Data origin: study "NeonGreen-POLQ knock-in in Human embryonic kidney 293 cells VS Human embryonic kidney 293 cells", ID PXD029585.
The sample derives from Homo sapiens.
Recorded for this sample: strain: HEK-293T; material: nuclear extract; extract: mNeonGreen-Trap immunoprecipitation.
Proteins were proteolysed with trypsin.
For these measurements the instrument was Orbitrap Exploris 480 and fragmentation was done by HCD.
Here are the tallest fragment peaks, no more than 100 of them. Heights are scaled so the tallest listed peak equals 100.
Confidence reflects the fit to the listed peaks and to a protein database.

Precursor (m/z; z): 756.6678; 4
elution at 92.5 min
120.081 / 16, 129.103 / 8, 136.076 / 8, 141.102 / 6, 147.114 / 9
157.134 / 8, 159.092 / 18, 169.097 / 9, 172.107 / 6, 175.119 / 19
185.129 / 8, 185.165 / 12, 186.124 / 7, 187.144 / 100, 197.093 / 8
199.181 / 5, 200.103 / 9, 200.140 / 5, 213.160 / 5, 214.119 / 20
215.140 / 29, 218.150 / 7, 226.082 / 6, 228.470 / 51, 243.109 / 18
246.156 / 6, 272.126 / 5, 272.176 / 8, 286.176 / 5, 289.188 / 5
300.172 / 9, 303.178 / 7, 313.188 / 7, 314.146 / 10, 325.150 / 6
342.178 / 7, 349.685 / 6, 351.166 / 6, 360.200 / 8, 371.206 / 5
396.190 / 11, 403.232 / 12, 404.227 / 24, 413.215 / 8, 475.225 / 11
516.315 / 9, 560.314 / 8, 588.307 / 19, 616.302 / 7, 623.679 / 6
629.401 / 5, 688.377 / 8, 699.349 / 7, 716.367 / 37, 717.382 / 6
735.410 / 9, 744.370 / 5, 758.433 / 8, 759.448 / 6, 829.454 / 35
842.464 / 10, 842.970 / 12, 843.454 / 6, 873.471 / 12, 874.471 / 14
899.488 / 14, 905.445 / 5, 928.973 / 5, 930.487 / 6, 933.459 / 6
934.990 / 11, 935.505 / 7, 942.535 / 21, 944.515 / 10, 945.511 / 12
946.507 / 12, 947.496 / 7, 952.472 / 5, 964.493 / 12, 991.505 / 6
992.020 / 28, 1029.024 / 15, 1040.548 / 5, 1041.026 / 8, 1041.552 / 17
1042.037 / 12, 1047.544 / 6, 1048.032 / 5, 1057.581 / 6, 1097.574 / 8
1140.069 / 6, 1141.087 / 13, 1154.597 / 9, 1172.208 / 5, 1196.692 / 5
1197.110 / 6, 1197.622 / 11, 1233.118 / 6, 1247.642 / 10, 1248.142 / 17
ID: TIEDLRNKILTATVDNANVLLQIDNAR (very high, 99%)
Mods: none
Molecular formula: C129H223N39O44
Mass error: +0.3 ppm
Share of listed intensity explained: 38%
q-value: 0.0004
From protein: Keratin, type I cytoskeletal 14 (KRT14, P02533)
Neutral mass: 3022.642 Da
Order not fixed by the main ion series: T1-I2, E3-L10, T11-T13, V14-D15
Assignments:
175.119 y(1)+
187.144 a(2)+
215.140 b(2)+
246.156 y(2)+
286.176 internal LTA
349.685 y(6)-H2O++
360.200 y(3)+
413.215 b(7)-NH3++
475.225 y(4)+
588.307 y(5)+
623.679 b(17)+++
699.349 y(6)-NH3+
716.367 y(6)+
735.410 b(13)++
829.454 y(7)+
842.464 b(15)++
842.970 b(15)++ isotope
899.488 b(16)++
934.990 b(17)++
942.535 y(8)+
992.020 b(18)++
1041.552 b(19)++
1196.692 b(10)+